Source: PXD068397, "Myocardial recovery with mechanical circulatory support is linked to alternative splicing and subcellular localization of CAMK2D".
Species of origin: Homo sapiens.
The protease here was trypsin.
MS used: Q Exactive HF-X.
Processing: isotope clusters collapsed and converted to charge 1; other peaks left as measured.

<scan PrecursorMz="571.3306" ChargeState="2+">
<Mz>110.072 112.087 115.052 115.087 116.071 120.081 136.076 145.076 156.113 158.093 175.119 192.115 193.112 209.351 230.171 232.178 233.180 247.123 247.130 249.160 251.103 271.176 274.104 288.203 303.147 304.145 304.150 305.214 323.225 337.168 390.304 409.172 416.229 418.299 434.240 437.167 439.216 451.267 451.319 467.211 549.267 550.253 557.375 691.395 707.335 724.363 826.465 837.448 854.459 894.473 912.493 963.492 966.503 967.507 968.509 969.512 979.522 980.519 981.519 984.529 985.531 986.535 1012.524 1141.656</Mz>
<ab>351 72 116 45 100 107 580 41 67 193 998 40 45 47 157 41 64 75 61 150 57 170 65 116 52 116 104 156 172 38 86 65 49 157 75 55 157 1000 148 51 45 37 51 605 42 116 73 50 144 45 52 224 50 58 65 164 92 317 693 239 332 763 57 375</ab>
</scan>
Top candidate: [TMTpro]-LGTDYIR [strong]
PTMs: a TMTpro tag on the N-terminus
Error: +0.2 ppm
Matched intensity: 47%
Bond coverage: 4 of 6
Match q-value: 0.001
Organism: Homo sapiens
Peak assignments:
* 112.087 = imm. R-NH3
* 136.076 = imm. Y
* 158.093 = y1-NH3
* 175.119 = y1
* 271.176 = y2-NH3
* 274.104 = int GTD
* 288.203 = y2
* 305.214 = intact tag
* 390.304 = a1
* 418.299 = b1
* 434.240 = y3-NH3
* 437.167 = int GTDY
* 451.267 = y3
* 549.267 = y4-NH3
* 691.395 = b4
* 707.335 = y6-NH3
* 724.363 = y6
* 826.465 = a5
* 854.459 = b5
* 1141.656 = precursor